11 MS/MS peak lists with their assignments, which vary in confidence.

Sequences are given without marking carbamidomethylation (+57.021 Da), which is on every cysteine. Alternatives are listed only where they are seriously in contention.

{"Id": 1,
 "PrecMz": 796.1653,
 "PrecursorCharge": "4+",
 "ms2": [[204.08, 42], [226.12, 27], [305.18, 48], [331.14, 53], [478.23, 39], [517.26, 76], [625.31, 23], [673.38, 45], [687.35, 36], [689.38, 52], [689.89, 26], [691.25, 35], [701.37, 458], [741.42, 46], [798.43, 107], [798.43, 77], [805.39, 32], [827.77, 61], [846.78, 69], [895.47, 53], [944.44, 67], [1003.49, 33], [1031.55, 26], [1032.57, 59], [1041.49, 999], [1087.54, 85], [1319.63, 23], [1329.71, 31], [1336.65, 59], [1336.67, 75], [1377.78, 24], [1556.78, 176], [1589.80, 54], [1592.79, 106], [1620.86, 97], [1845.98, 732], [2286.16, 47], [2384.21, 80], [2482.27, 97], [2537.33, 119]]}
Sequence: TARPFGAPPPADSAPQQN(+0.98)GQPLRPLVPDASK
Confidence: strong
Formula: C140H221N41O44
Calculated monoisotopic mass: 3180.6316 Da
Explained intensity: 44%
Cleavages seen: 8 of 30
From protein: PDZ and LIM domain protein 7 (PDLIM7, Q9NR12)
Position in protein: 115-145
Order not fixed by the main ion series: T1-A7, P10-A14, P15-Q16, Q17-N18, G19-V26, P27-D28, A29-K31
Ions assigned: {"1845.98": "y17", "701.37": "b7", "798.43": "b8", "1620.86": "y15", "2384.21": "y23", "517.26": "y5", "1336.67": "b14", "827.77": "y24^3", "895.47": "b9", "305.18": "y3", "673.38": "a7", "478.23": "internal PPPAD", "226.12": "internal PQ", "1377.78": "y13", "1319.63": "b14-17"}

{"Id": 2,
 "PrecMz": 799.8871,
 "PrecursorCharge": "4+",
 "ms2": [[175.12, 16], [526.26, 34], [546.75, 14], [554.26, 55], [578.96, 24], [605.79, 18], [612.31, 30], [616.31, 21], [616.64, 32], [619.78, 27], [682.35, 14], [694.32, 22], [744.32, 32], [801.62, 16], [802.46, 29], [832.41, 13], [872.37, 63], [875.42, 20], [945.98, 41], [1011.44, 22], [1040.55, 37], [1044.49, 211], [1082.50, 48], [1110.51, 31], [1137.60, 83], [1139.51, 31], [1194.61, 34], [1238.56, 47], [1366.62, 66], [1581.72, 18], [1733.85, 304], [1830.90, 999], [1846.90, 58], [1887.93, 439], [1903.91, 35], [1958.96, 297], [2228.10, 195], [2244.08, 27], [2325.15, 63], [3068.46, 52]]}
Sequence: GAP(+15.99)GEKGEGGP(+15.99)P(+15.99)GVAGPP(+15.99)GGSGPAGPP(+15.99)GPQGVKGER
Confidence: very weak
Ions assigned: {"1830.90": "y20", "1887.93": "y21", "1733.85": "y19", "1958.96": "y22", "2228.10": "y25", "1137.60": "y11", "1366.62": "b16", "3068.46": "y34", "1238.56": "b14", "1040.55": "y10", "1194.61": "y12", "619.78": "b14^2", "175.12": "y1"}

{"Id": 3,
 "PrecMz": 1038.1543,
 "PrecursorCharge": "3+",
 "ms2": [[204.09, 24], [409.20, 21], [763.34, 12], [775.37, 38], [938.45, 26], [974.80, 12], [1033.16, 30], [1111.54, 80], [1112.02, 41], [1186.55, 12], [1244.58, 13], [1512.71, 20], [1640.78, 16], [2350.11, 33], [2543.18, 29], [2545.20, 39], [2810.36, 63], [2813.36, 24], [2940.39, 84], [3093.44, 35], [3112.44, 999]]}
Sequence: GDEGPIGHQGPIGQEGAP(+15.99)GRP(+15.99)GSPGLP(+15.99)GM(+15.99)P(+15.99)GR
Confidence: very weak
Runners-up: GDEGPIGHQGPIGQEGAP(+15.99)GRPGSP(+15.99)GLP(+15.99)GM(+15.99)P(+15.99)GR - very weak; GDEGPIGHQGPIGQEGAP(+15.99)GRP(+15.99)GSP(+15.99)GLP(+15.99)GMP(+15.99)GR - very weak
These differ only in where the modification sits.
Ions assigned, assuming the first: {"3112.44": "precursor", "2940.39": "y30", "1111.54": "y23^2", "775.37": "y7", "2350.11": "y24", "1512.71": "y15", "1640.78": "y17", "1186.55": "y12", "763.34": "b8"}

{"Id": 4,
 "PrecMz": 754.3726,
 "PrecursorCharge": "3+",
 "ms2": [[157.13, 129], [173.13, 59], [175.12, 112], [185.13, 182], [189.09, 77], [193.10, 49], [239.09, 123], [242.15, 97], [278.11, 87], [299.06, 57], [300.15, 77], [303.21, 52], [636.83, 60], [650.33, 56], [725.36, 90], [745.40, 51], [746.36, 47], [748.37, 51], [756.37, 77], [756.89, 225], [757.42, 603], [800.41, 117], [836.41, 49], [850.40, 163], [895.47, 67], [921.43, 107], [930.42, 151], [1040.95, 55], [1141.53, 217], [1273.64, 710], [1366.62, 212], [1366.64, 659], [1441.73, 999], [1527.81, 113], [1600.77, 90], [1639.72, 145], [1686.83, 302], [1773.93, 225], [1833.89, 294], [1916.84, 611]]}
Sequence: ADLQFSSAPAPDTLKESQAQ(+0.98)R
Confidence: weak
Runners-up: ADLQFSSAPAPDTLKESQ(+0.98)AQR - weak
These differ only in where the modification sits.
From protein: Collagen alpha-4(IV) chain (COL4A4, P53420)
Position in protein: 1657-1677
Ions assigned, assuming the first: {"1441.73": "y13", "1273.64": "y11", "1686.83": "y16", "1833.89": "y17", "756.89": "y14^2", "800.41": "y15^2", "175.12": "y1", "300.15": "b3", "748.37": "precursor-18^3", "836.41": "b16^2"}

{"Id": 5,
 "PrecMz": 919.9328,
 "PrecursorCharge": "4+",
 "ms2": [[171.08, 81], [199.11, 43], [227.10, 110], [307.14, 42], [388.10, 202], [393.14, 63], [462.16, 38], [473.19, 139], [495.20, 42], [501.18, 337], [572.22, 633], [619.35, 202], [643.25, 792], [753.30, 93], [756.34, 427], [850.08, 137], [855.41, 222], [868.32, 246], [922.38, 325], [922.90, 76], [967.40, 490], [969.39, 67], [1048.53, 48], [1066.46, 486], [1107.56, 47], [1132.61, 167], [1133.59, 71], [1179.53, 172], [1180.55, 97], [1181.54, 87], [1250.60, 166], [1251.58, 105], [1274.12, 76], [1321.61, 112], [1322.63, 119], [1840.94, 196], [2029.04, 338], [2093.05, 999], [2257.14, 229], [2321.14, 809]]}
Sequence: unidentified

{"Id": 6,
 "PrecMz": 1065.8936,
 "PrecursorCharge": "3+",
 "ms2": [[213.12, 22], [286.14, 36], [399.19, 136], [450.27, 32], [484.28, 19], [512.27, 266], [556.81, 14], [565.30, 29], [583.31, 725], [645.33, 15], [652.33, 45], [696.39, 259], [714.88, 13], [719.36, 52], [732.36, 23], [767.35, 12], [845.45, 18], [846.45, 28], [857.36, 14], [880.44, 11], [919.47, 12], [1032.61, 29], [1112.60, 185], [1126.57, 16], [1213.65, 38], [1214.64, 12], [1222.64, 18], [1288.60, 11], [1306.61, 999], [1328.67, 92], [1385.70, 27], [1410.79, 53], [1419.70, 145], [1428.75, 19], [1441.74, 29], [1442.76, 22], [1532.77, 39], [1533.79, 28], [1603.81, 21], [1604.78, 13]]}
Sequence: FVCAQLPNPVLESISVIDTPGILSGEK(+27.99)QR
Confidence: very weak
Ions assigned: {"1112.60": "y10", "1328.67": "y12", "719.36": "b6", "1213.65": "y11", "1441.74": "y13", "732.36": "y6", "1222.64": "b11-17", "845.45": "y7", "1126.57": "b10", "645.33": "y5", "556.81": "y10^2"}

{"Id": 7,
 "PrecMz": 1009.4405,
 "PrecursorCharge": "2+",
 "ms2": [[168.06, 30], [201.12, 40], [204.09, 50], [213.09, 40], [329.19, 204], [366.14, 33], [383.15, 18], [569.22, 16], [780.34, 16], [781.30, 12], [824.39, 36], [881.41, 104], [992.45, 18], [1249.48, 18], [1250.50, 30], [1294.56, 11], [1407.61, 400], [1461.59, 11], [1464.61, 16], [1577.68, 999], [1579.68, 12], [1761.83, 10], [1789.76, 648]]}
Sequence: DIPDP(+15.99)GP(+15.99)P(+15.99)GDQGPP(+15.99)GP(+15.99)DGPR
Confidence: very weak
Runners-up: DIPDP(+15.99)GP(+15.99)P(+15.99)GDQGP(+15.99)P(+15.99)GPDGPR - very weak
These differ only in where the modification sits.
Ions assigned, assuming the first: {"1577.68": "y16", "1789.76": "y18", "1407.61": "y14", "329.19": "y3", "881.41": "y9", "201.12": "a2", "213.09": "internal PD", "824.39": "y8", "383.15": "internal PDP(+15.99)G", "992.45": "y10-17", "780.34": "y16-18^2", "569.22": "internal P(+15.99)GP(+15.99)P(+15.99)GD", "1464.61": "y15", "1461.59": "b15", "1294.56": "y13"}

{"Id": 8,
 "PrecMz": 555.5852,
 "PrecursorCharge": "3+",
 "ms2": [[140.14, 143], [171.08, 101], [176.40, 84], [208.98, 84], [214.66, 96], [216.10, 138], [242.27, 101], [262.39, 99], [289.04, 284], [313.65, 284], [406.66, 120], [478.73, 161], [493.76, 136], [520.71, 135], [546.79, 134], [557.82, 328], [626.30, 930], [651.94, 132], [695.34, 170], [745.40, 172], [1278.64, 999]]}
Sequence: GPDGPP(+15.99)GFP(+15.99)GQP(+15.99)GSHGR
Confidence: very weak
Runners-up: GP(+15.99)DGPPGFP(+15.99)GQP(+15.99)GSHGR - very weak; GP(+15.99)DGPP(+15.99)GFPGQP(+15.99)GSHGR - very weak
These differ only in where the modification sits.
Ions assigned, assuming the first: {"626.30": "y6", "313.65": "y6^2"}

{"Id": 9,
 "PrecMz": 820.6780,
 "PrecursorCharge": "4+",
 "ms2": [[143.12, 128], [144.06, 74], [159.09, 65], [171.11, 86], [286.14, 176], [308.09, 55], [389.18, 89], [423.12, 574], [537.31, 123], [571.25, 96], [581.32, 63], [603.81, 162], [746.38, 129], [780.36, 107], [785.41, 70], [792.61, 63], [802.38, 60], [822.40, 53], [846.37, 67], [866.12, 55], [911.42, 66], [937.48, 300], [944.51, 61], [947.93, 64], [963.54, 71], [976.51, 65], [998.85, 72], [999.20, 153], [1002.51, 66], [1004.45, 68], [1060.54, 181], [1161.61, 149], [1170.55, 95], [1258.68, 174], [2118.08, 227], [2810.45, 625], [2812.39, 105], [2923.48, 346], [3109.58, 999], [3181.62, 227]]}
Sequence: unassigned

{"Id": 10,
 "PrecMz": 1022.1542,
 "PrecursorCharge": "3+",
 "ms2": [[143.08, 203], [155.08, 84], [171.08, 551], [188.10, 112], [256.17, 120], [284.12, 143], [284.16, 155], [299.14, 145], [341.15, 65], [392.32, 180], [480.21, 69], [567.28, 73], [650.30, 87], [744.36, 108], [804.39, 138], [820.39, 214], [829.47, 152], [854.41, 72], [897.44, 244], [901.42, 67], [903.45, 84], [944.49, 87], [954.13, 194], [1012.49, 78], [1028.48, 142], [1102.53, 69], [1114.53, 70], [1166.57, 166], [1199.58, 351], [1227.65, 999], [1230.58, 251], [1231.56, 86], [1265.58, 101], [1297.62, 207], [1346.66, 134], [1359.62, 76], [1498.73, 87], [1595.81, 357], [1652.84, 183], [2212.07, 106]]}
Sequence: GFP(+15.99)GPP(+15.99)GPDGLPGSM(+15.99)GPP(+15.99)GTPSVDHGFLVTR
Confidence: very weak
Runners-up: GFP(+15.99)GPP(+15.99)GPDGLP(+15.99)GSMGP(+15.99)PGTPSVDHGFLVTR - very weak
These differ only in where the modification sits.
Ions assigned, assuming the first: {"1227.65": "y11", "1595.81": "y15", "1652.84": "y16", "284.16": "internal PSV", "829.47": "y7", "1265.58": "b14", "944.49": "y8", "1012.49": "y20-17^2", "480.21": "internal PP(+15.99)GPD"}

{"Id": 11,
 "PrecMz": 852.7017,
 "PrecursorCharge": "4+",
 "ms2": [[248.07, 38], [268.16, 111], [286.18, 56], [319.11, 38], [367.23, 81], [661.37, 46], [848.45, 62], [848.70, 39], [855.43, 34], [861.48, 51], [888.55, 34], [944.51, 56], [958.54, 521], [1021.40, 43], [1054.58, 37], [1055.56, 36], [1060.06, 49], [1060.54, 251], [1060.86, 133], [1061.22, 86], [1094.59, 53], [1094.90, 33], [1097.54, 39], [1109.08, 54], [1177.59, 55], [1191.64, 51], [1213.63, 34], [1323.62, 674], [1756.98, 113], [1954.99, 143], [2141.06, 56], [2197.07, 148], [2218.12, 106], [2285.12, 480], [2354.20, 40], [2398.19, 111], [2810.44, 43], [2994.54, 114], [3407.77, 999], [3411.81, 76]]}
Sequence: KVADALTNAVAHVDDMPNALSALSDLHAHK(+14.02)LR
Confidence: very weak
Ions assigned: {"3407.77": "precursor", "1060.86": "y30^3", "2994.54": "y28", "1756.98": "y16", "848.45": "precursor-17^4", "944.51": "y17^2", "1177.59": "y21^2", "1109.08": "y20^2", "1191.64": "b12", "2810.44": "y26", "2354.20": "y21", "848.70": "precursor-17^4 M+1", "1054.58": "b11", "888.55": "y7"}

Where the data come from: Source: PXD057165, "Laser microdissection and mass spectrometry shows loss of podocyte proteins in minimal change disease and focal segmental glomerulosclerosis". Material from Homo sapiens was analysed. The protease here was trypsin. Acquisition was done on Q Exactive.